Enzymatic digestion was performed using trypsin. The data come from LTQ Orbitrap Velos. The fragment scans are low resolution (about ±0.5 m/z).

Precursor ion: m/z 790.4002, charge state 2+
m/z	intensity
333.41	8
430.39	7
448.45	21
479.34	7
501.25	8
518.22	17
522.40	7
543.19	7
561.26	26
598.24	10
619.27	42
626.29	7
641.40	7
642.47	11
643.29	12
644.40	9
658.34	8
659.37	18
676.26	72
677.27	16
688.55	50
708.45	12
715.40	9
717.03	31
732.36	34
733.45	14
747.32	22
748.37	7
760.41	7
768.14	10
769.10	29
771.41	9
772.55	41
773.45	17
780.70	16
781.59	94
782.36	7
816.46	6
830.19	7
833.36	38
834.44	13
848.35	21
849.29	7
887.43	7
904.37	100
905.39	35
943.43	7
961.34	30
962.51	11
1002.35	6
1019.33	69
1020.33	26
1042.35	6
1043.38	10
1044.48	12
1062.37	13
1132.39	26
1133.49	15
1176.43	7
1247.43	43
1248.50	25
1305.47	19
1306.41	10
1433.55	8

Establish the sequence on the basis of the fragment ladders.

Precursor neutral mass is 1578.786 Da (m/z 790.4002, charge state 2+).

For the y series, read from the C-terminus and start from water plus a proton (19.018):
y ion 518.22: +499.20 = a gap, not read here
y ion 619.27: +101.05 = T
y ion 732.36: +113.09 = L/I
y ion 833.36: +101.00 = T
y ion 904.37: +71.01 = A
y ion 1019.33: +114.96 = D
y ion 1132.39: +113.06 = L/I
y ion 1247.43: +115.04 = D
Spacing between the final y ion and MH+: 332.36 = a gap, not read here

b series (read from the N-terminus; start 1.007, a proton):
b ion 561.26: +560.25 = a gap, not read here
b ion 676.26: +115.00 = D
b ion 747.32: +71.06 = A
b ion 848.35: +101.03 = T
b ion 961.34: +112.99 = L/I
b ion 1062.37: +101.03 = T
b ion 1176.43: +114.06 = N
b ion 1305.47: +129.04 = E
b ion 1433.55: +128.08 = K/Q
From the final b ion to the full peptide (MH+, water subtracted): 128.23 = K/Q

Partial sequence: [gap 332.36]DLDATLTNE(K/Q)(K/Q). L is written for L/I.

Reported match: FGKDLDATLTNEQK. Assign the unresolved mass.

332.36 = FGK (calculated 332.185)
Its calculated mass is 1578.789 Da, and the precursor gives 1578.786.

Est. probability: 0.99
Interpreted peaks:
  501.25 y(4)-NH3 or y(9)-H2O++
  518.22 y(4)
  543.19 b(5)-H2O
  561.26 b(5)
  619.27 y(5)
  658.34 b(6)-H2O
  659.37 b(6)-NH3
  676.26 b(6)
  677.27 b(6) M+1
  688.55 y(12)++
  717.03 y(13)++
  732.36 y(6)
  733.45 y(6) M+1
  747.32 b(7)
  748.37 b(7) M+1
  781.59 parent-H2O++
  816.46 y(7)-NH3
  830.19 b(8)-H2O
  833.36 y(7)
  834.44 y(7) M+1
  848.35 b(8)
  849.29 b(8) M+1
  887.43 y(8)-NH3
  904.37 y(8)
  905.39 y(8) M+1
  943.43 b(9)-H2O
  961.34 b(9)
  962.51 b(9) M+1
  1002.35 y(9)-NH3
  1019.33 y(9)
  1020.33 y(9) M+1
  1044.48 b(10)-H2O
  1062.37 b(10)
  1132.39 y(10)
  1133.49 y(10) M+1
  1176.43 b(11)
  1247.43 y(11)
  1248.50 y(11) M+1
  1305.47 b(12)
  1306.41 b(12) M+1
  1433.55 b(13)